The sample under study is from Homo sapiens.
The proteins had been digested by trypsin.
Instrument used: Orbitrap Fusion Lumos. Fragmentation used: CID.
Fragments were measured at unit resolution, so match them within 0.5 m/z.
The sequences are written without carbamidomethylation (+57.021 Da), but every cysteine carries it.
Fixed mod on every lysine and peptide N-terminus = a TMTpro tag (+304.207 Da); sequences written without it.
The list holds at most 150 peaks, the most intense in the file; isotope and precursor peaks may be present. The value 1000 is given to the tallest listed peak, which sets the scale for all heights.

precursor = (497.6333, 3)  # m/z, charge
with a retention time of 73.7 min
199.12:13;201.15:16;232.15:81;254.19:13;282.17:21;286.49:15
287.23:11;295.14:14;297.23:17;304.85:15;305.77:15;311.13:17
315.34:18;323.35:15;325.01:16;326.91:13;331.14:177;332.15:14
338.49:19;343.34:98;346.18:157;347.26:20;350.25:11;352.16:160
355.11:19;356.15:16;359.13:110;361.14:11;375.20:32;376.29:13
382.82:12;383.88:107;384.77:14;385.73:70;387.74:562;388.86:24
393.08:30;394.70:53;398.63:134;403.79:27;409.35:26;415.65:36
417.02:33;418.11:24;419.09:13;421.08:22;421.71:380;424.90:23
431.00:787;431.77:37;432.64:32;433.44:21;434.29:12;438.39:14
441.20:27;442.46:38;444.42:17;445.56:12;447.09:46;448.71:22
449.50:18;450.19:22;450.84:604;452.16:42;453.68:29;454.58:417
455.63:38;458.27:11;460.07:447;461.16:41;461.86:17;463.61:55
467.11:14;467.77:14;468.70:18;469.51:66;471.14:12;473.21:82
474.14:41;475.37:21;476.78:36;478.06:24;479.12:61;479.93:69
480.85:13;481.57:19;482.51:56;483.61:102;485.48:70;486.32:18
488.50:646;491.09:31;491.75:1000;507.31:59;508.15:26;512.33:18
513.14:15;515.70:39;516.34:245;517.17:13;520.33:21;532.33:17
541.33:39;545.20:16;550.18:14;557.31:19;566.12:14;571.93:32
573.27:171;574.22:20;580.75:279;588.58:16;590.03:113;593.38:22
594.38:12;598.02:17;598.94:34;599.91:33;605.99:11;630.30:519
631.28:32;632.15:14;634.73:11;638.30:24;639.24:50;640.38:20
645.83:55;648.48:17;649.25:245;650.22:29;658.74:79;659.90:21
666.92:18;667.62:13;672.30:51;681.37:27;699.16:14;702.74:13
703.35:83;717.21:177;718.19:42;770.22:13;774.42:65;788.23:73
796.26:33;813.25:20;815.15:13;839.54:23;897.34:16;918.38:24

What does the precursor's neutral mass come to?
It is 1489.878 Da, since (m/z − 1.00728) × 3 gives that value.

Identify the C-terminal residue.
Arginine, R.

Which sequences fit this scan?
IATLASGLEVGR [0.99]

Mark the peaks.
232.15: y2, 331.14: y3, 352.16: b4++, 359.13: y7++, 431.00: b6++, 450.84: b7-H2O++ or y9++, 460.07: y4, 491.75: prec-H2O+++, 516.34: b8++, 573.27: y5, 574.22: y5 M+1, 580.75: b9++, 630.30: y6 or b10++, 703.35: b4, 717.21: y7, 718.19: y7 M+1, 774.42: b5, 788.23: y8, 918.38: b7

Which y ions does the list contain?
y2, y3, y4, y5, y7 and y8.

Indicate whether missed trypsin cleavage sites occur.
Count: 0.

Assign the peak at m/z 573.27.
At m/z 573.27: y5, corresponding to the last 5 residues (LEVGR), charge 1+.

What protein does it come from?
Sodium/potassium-transporting ATPase subunit alpha-2 (ATP1A2, P50993), residues 268 to 279.